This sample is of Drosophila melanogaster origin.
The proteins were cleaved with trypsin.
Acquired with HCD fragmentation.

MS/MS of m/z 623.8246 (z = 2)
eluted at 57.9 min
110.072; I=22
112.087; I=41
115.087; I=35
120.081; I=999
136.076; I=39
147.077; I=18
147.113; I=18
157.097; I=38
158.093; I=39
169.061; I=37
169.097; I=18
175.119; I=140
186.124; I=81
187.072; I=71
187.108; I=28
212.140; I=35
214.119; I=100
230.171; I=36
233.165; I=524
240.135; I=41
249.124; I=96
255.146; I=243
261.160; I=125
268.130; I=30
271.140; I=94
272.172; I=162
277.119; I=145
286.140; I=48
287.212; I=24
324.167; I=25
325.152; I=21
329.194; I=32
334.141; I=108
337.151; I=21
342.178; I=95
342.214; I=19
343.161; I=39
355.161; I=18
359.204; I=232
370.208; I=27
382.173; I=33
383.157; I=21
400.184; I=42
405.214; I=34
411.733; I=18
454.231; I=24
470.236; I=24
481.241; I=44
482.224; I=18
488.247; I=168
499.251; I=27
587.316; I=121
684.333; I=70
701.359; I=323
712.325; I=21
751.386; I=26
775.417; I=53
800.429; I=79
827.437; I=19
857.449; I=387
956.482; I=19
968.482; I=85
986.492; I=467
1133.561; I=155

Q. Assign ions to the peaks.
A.
ion	m/z
y1	175.12
y2	272.17
y3	359.20
y4	488.25
y5	587.32
y6	701.36
y7	800.43
y8	857.45
y9	986.49
y10	1133.56
b2	261.16
y1-NH3	158.09
y2-NH3	255.15
y3-NH3	342.18
y4-H2O	470.24
y6-NH3	684.33
y9-H2O	968.48
a2	233.17
int GV	157.10
int EG-H2O	169.06
int VN-CO	186.12
int EG	187.07
int VN	214.12
int FE-CO	249.12
int EGV-H2O	268.13
int GVN	271.14
int FE	277.12
int EGV	286.14
int NVE-H2O	325.15
int FEG	334.14
int NVE	343.16
int GVNV	370.21
int EGVN	400.18
R-NH3 immonium	112.09
F immonium	120.08

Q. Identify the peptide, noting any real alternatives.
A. IFEGVNVESPR (confidence 99%)

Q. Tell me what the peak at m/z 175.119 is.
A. At m/z 175.119 the ion is y1, which denotes the last residue (R), charge 1+.

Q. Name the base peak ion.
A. The ion F immonium accounts for m/z 120.081: the immonium ion of phenylalanine.

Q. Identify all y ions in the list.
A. y1, y2, y3, y4, y5, y6, y7, y8, y9 and y10.